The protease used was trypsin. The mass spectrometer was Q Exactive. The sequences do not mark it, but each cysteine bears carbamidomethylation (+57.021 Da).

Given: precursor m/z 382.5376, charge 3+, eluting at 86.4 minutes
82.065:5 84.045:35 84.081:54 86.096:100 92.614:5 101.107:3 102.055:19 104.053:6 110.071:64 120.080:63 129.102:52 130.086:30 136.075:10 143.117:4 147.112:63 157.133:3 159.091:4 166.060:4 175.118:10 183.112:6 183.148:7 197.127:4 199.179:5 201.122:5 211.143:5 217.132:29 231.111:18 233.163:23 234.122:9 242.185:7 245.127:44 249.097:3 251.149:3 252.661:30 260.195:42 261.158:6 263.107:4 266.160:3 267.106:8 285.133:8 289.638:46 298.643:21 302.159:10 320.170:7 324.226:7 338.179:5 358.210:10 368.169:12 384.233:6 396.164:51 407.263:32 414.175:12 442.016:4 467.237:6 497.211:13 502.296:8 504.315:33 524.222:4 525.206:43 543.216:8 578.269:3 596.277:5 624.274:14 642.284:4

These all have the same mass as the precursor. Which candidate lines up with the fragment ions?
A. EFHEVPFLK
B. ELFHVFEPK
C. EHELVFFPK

EFHEVPFLK, candidate A. Matched b and y ions by option: 8 for A, 1 for B and 2 for C.

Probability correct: 98%
Identified fragments: 147.11 is y1; 260.20 is y2; 407.26 is y3; 504.32 is y4; 252.66 is y4^2+; 414.18 is b3; 543.22 is b4; 642.28 is b5; 129.10 is y1-H2O; 130.09 is y1-NH3; 242.19 is y2-H2O; 396.16 is b3-H2O; 525.21 is b4-H2O; 263.11 is b4-H2O^2+; 624.27 is b5-H2O; 102.06 is a1; 197.13 is internal-VP; 217.13 is internal-PF-CO; 233.16 is internal-FL-CO; 245.13 is internal-PF; 249.10 is internal-HE-H2O; 261.16 is internal-FL; 267.11 is internal-HE; 285.13 is internal-FH; 358.21 is internal-PFL; 84.05 is Imm-E-H2O; 84.08 is Imm-K-NH3; 86.10 is Imm-L/I; 101.11 is Imm-K; 110.07 is Imm-H; 120.08 is Imm-F